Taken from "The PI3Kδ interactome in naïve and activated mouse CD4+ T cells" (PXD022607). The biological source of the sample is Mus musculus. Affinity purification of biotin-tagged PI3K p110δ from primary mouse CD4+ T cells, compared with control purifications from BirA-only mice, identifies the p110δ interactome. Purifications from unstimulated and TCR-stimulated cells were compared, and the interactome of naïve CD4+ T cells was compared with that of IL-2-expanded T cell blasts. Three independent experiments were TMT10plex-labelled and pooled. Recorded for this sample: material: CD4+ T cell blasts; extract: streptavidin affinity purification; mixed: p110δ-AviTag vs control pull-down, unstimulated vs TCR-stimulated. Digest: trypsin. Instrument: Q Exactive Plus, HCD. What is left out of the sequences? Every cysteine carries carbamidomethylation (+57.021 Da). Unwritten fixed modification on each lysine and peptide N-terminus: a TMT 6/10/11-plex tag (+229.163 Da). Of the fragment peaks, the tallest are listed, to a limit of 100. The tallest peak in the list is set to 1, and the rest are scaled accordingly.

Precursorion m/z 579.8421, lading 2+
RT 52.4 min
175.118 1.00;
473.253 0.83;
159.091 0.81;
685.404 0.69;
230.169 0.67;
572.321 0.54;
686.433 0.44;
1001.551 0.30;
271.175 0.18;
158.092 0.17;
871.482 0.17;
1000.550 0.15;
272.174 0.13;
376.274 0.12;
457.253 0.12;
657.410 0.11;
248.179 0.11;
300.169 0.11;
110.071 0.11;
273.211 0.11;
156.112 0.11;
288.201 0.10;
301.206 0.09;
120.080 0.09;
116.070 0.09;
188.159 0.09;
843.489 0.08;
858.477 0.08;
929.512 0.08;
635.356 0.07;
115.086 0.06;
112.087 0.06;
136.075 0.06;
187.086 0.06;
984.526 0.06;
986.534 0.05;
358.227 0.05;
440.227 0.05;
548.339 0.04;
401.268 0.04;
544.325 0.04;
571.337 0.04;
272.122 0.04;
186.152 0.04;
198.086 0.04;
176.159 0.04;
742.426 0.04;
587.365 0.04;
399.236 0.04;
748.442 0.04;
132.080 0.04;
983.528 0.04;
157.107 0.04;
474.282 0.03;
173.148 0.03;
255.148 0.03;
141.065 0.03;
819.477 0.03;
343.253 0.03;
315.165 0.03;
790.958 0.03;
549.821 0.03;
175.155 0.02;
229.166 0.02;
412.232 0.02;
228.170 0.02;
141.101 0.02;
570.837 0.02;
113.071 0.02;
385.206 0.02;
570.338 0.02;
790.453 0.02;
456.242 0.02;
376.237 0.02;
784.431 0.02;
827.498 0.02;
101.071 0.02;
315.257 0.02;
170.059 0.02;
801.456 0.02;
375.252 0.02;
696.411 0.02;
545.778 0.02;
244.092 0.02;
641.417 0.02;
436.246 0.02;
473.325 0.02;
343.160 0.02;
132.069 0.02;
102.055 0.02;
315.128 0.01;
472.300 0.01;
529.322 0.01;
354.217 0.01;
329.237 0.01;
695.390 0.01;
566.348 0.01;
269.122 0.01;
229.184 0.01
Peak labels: {"y1": 175.118, "y2": 288.201, "y3": 474.282, "y4": 587.365, "y5": 686.433, "y6": 801.456, "y7": 858.477, "b1": 301.206, "b2": 358.227, "b3": 473.253, "b4": 572.321, "b5": 685.404, "b6": 871.482, "y1-H2O": 157.107, "y1-NH3": 158.092, "y2-NH3": 271.175, "y3-NH3": 457.253, "y4-NH3": 570.338, "y6-NH3": 784.431, "a1": 273.211, "a4": 544.325, "a5": 657.410, "a6": 843.489, "parent-H2O 2+": 570.837, "int(GDV)": 272.122, "int(LW-CO)": 272.174, "int(LW)": 300.169, "int(GDVL)": 385.206, "int(VLW)": 399.236, "imm R-NH3": 112.087, "imm W": 159.091, "tag ion": 230.169}
Best hit: AGDVLWLR
Match probability: 99%
Runners-up: none in contention
Chemical formula: C51[13C]4H88N13[15N]O13
Precursor error: -5.5 ppm
Bonds covered: 7 of 7
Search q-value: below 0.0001
Source protein: Fermitin family homolog 3 (Fermt3, Q8K1B8)
Residues: 243-250
Measured neutral mass: 1157.670 Da
Order not fixed by the main ion series: none